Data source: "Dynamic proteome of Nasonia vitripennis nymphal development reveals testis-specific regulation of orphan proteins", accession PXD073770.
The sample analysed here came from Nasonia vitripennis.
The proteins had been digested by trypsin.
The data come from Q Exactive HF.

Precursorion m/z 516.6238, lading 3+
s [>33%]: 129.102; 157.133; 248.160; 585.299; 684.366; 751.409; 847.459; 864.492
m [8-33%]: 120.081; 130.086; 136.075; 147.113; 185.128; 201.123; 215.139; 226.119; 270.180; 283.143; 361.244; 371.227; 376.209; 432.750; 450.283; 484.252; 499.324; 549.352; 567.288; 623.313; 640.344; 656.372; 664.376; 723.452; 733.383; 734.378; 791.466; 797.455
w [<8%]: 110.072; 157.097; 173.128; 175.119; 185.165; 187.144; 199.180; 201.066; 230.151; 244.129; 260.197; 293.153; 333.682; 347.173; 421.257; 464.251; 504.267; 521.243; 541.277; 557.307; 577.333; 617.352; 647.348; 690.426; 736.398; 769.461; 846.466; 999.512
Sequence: RTPETVISDVFRK
P(correct): 99%
Close rivals: none close
Molecular formula: C68H114N20O21 | Theoretical neutral mass: 1546.8467 Da | Error: +1.8 ppm | Intensity explained: 63% | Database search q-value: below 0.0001 | Source protein: Uncharacterized protein (A0A7M7Q3P4) | Position in protein: 628-640 | Order taken from the database: R1-E4, F11-R12
Labelled peaks: 120.081 imm. F | 129.102 y_1-H2O | 130.086 y_1-NH3 | 147.113 y_1 | 173.128 int TV-CO | 201.123 int TV | 293.153 b_5++ | 333.682 b_6-H2O++ | 376.209 y_6++ | 432.750 y_7++ | 450.283 y_3 | 484.252 b_4 | 541.277 b_10-NH3++ | 549.352 y_4 | 557.307 a_5 | 567.288 b_5-H2O | 585.299 b_5 | 647.348 y_5-NH3 | 656.372 a_6 | 664.376 y_5 | 684.366 b_6 | 734.378 y_6-NH3 | 751.409 y_6 | 769.461 a_7 | 797.455 b_7 | 847.459 y_7-NH3 | 864.492 y_7 | 999.512 b_9